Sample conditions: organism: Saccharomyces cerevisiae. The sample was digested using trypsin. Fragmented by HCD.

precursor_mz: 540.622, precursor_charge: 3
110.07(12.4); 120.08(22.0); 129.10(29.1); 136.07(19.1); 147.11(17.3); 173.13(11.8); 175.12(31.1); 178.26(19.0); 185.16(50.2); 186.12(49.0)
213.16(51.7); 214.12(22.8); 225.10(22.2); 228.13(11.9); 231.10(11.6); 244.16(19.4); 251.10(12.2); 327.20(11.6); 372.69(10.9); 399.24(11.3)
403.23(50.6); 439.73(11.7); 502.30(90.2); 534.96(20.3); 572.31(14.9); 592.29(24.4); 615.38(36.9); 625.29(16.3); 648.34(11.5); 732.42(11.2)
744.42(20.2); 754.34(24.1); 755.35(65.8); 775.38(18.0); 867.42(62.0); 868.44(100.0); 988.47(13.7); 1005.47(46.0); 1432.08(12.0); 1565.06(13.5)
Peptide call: KSVTETETEIVVER (good, 90%)
Theoretical neutral mass: 1618.8414 Da; Intensity explained: 26%; Cleavages seen: 6 of 13; Precursor neutral mass: 1618.844 Da; Residues whose order the peaks leave open: K1-E7, V12-E13
Fragment assignments:
110.07(12.4) ?; 120.08(22.0) ?; 129.10(29.1) ?; 136.07(19.1) ?; 147.11(17.3) ?; 173.13(11.8) ?; 175.12(31.1) y1; 178.26(19.0) ?; 185.16(50.2) ?; 186.12(49.0) ?
213.16(51.7) ?; 214.12(22.8) ?; 225.10(22.2) ?; 228.13(11.9) ?; 231.10(11.6) ?; 244.16(19.4) ?; 251.10(12.2) ?; 327.20(11.6) ?; 372.69(10.9) ?; 399.24(11.3) ?
403.23(50.6) y3; 439.73(11.7) ?; 502.30(90.2) y4; 534.96(20.3) ?; 572.31(14.9) ?; 592.29(24.4) ?; 615.38(36.9) y5; 625.29(16.3) ?; 648.34(11.5) ?; 732.42(11.2) ?
744.42(20.2) y6; 754.34(24.1) ?; 755.35(65.8) ?; 775.38(18.0) b7; 867.42(62.0) ?; 868.44(100.0) ?; 988.47(13.7) ?; 1005.47(46.0) b9; 1432.08(12.0) ?; 1565.06(13.5) ?